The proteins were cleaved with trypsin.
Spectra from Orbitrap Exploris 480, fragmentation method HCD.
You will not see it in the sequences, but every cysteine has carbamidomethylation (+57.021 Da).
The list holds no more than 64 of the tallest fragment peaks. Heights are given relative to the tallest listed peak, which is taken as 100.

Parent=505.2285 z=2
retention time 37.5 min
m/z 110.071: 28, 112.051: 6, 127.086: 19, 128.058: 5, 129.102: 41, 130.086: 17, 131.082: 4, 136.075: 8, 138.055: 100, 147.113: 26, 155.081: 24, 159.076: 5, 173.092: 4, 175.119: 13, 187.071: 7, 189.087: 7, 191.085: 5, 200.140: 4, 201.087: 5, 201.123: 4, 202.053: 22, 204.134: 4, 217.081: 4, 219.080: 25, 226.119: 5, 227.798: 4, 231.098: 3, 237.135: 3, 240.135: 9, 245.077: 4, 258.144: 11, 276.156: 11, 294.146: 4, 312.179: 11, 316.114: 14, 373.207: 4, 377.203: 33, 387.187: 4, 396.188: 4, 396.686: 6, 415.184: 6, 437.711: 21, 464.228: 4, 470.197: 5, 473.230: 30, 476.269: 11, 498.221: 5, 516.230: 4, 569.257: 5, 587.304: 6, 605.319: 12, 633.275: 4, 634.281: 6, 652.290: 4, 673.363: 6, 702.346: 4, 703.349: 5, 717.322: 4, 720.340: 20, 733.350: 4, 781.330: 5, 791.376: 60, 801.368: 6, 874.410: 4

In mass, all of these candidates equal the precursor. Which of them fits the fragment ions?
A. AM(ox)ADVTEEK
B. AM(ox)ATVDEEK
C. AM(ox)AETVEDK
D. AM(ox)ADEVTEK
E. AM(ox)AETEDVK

Option D, AM(ox)ADEVTEK. Matching the b and y ions to the spectrum gives 7 for A, 6 for B, 5 for C, 9 for D and 5 for E.

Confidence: 0.99
Fragment annotation:
ion	m/z
y1-H2O	129.102
y1-NH3	130.086
y1	147.113
b2-CH4SO	155.081
a2	191.085
b2	219.080
b3-CH4SO	226.119
y2-H2O	258.144
y2	276.156
internal ADE	316.114
y3	377.203
y7-H2O²⁺	387.187
y7²⁺	396.188
internal ADEV	415.184
p-CH4SO²⁺	473.230
y4	476.269
b6-CH4SO	569.257
y5-H2O	587.304
y5	605.319
y6	720.340
y7	791.376
y8-CH4SO	874.410